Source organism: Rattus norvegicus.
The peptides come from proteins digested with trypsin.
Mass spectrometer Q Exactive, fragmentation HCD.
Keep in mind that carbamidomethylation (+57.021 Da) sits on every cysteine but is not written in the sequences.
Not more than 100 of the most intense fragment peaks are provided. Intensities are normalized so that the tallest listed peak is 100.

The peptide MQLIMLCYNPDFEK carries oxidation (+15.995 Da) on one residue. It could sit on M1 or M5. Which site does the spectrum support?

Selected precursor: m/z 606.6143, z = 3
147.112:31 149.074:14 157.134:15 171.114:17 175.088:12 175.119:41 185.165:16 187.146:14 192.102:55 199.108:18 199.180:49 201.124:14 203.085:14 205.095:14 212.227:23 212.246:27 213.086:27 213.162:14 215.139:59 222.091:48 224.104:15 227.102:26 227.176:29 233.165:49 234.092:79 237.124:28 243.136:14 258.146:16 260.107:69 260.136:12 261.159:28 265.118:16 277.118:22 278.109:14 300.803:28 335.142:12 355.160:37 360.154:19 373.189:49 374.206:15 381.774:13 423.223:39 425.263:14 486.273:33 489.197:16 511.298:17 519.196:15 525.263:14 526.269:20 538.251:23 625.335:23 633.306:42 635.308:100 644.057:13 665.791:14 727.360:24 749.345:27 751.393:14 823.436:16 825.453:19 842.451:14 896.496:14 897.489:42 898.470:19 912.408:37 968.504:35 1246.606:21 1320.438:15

The modification sits at M5, so the peptide is MQLIM(+15.99)LCYNPDFEK. Take b2 at 260.107, b3 at 373.189 and b4 at 486.273: this evidence fits M5 and not M1.

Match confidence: very strong
What each peak is:
y1: 147.112
y3: 423.223
y4: 538.251
y5: 635.308
y6: 749.345
y7: 912.408
b2: 260.107
b3: 373.189
b4: 486.273
b5: 633.306
y2-H2O: 258.146
PDF internal: 360.154
PDFE internal: 489.197